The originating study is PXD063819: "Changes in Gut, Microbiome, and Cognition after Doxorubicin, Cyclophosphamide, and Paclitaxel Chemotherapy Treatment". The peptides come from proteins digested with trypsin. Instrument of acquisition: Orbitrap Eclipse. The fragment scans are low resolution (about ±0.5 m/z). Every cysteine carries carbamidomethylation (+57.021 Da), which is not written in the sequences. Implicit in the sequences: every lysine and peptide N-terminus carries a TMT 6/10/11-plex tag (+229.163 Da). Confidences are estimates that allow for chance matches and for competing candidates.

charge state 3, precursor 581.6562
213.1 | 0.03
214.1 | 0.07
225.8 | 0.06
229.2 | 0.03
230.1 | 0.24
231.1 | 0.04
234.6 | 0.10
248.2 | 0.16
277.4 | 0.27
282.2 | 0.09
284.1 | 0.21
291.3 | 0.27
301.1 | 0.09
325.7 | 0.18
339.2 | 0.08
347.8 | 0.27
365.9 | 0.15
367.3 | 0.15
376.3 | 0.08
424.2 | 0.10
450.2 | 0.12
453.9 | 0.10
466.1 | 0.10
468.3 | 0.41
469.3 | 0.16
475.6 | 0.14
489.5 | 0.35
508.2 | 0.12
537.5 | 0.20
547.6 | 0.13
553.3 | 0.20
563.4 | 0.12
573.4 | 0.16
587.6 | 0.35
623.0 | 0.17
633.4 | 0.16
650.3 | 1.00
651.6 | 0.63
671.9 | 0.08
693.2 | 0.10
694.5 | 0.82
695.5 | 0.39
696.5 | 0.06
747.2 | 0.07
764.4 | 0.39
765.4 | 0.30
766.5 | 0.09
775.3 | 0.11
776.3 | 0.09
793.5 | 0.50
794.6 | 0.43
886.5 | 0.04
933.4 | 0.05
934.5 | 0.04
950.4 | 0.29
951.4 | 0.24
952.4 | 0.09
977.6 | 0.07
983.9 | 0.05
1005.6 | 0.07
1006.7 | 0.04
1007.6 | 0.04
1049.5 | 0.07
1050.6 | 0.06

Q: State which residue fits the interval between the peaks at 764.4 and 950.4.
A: The gap comes to 186.0. The residue that fits is tryptophan (W), residue mass 186.1.

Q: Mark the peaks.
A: b2²⁺ (234.6) | y4²⁺ (277.4) | b3²⁺ (291.3) | y5²⁺ (325.7) | a1 (339.2) | b4²⁺ (347.8) | b1 (367.3) | b2-H2O (450.2) | y3 (466.1) | b2 (468.3) | b2 M+1 (469.3) | b7²⁺ (547.6) | y4 (553.3) | b3-H2O (563.4) | y5-NH3 (633.4) | y5 (650.3) | b4 (694.5) | b4 M+1 (695.5) | y6 (764.4) | b5 (793.5) | y7-NH3 (933.4) | y7-NH3 M+1 (934.5) | y7 (950.4) | y8 (1049.5) | y8 M+1 (1050.6)

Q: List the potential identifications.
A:
* HTLLVWNPSQYR, secure

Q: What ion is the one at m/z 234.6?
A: Assignment for m/z 234.6: b2²⁺, i.e. the first 2 residues (HT), charge 2+.

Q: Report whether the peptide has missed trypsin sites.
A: None were missed.

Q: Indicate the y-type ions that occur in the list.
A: y3, y4, y5, y6, y7 and y8.

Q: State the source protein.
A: Solute carrier family 15 member 1 (Slc15a1, Q9JIP7), residues 461 to 472 (other genes whose proteins hold it: 1).